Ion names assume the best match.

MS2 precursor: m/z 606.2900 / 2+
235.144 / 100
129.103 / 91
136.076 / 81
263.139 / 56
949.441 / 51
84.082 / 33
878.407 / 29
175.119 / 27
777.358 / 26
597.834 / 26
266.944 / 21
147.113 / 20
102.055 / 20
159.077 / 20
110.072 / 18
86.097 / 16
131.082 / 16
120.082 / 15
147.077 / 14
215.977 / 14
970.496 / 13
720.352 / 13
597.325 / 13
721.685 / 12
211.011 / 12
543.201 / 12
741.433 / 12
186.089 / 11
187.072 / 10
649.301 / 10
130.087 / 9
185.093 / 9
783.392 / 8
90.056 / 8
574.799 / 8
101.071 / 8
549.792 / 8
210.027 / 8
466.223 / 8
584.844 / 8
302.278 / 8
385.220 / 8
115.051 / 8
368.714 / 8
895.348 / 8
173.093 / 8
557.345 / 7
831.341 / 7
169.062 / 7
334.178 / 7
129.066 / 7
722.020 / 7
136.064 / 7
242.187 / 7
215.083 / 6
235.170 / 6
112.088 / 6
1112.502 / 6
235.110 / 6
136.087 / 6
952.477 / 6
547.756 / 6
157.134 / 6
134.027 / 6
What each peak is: 147.113 [y1 +K], 649.301 [y5], 777.358 [y7 +GA], 878.407 [y8 +T], 949.441 [y9 +A], 1112.502 [y10 +Y], 263.139 [b2 +VY], 334.178 [b3 +A], 129.103 [y1-H2O], 130.087 [y1-NH3], 466.223 [y9-H2O²⁺], 547.756 [y10-H2O²⁺], 235.144 [a2], 84.082 [imm K-NH3], 136.076 [imm Y]
Possible identities:
1) VYATGAC[+71.0371]NVDK, probability 70%
2) none of these, probability 30%

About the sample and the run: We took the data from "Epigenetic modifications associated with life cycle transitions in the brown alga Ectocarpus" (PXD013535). Origin (species): Ectocarpus siliculosus. Recorded for this sample: strain: Ec32; material: histones from isolated nuclei; extract: acid-extracted histones, SDS-PAGE gel band, protease digest. Proteolysis: trypsin. Peptides were fragmented with HCD and the spectra were recorded on Q Exactive HF-X.